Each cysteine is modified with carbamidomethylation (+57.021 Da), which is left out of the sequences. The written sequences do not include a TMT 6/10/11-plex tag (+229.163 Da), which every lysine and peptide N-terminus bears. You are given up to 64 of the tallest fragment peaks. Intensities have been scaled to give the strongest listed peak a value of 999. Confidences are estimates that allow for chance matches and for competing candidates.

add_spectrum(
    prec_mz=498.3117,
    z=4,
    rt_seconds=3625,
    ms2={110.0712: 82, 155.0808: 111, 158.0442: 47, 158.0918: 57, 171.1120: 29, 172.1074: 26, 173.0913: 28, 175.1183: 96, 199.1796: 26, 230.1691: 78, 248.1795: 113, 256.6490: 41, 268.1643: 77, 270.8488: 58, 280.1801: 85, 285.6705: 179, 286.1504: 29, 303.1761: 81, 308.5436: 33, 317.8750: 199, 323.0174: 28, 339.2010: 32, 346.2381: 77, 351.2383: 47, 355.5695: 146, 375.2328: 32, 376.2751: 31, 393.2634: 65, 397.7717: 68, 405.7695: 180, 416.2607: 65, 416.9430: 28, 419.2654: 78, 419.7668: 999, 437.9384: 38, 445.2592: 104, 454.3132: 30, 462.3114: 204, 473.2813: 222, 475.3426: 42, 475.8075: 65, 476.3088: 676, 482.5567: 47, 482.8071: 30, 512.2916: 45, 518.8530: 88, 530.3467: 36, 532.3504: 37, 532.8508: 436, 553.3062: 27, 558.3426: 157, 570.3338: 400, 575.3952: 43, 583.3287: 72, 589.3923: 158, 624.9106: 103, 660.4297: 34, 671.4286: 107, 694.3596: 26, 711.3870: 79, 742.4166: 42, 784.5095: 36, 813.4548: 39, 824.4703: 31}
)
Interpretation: GKGHLLLAATPGLAGR
P(correct): 99%
Mods: only the fixed ones | Monoisotopic mass: 1989.2253 Da | Mass error: -3.8 ppm | Intensity explained: 68% | Bond coverage: 12 of 15 | Protein: Tapasin (Tapbp, Q9R233) | Protein positions: 215-230
Fragment assignments:
110.0712: imm. H
155.0808: internal PG
158.0918: y1-NH3+
171.1120: internal GL
173.0913: internal AT
175.1183: y1+
230.1691: tag ion
268.1643: internal PGL
280.1801: b4+++
285.6705: y6++
286.1504: y3-NH3+
303.1761: y3+
317.8750: b5+++
339.2010: internal PGLA
351.2383: b3++
355.5695: b6+++
393.2634: b7+++
416.2607: y4+
416.9430: b8+++
419.7668: b4++
473.2813: y5+
476.3088: b5++
532.8508: b6++
553.3062: y6-NH3+
570.3338: y6+
589.3923: b7++
624.9106: b8++
660.4297: b9++
742.4166: y8+
813.4548: y9+

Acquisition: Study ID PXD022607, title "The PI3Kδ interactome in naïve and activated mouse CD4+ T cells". This one is from Mus musculus. Sample details: material: CD4+ T cell blasts; extract: streptavidin affinity purification; mixed: p110δ-AviTag vs control pull-down, unstimulated vs TCR-stimulated. The proteins had been digested by trypsin. Spectra from Q Exactive Plus, fragmentation method HCD.